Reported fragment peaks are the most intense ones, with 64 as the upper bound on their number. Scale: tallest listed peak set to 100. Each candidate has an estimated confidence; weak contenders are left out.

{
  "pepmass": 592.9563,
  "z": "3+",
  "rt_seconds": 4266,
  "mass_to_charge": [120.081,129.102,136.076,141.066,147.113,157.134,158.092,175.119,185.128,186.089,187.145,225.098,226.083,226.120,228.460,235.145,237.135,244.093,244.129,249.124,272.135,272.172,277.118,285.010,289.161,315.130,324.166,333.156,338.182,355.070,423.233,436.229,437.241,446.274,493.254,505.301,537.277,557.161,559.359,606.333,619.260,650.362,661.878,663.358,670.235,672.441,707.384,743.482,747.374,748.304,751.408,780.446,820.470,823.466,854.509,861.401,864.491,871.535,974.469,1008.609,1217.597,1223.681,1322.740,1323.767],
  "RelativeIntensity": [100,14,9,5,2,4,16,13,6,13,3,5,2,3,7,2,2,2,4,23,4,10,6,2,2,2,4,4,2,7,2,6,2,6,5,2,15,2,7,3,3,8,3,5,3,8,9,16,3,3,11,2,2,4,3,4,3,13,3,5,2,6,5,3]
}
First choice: NASEMIDKLTLTFNR, carrying an aluminium ion in place of three protons (+23.958 Da) at an undetermined site, 0.90
Species: Homo sapiens | Precursor neutral mass: 1775.847 Da
Fragment annotation: y1 (175.119), y2 (289.161), y3 (436.229), y4 (537.277), y5 (650.362), y6 (751.408), y7 (864.491), b2 (186.089), b5 (557.161), y2-NH3 (272.135), a2 (158.092), int(DK) (244.129), int(TF) (249.124), F immonium (120.081)

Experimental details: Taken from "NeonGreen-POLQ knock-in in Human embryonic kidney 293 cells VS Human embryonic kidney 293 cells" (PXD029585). The biological material was derived from Homo sapiens. Recorded for this sample: strain: HEK-293T; material: nuclear extract; extract: mNeonGreen-Trap immunoprecipitation. Digestion: trypsin. MS2 spectra: HCD, acquired on Orbitrap Exploris 480.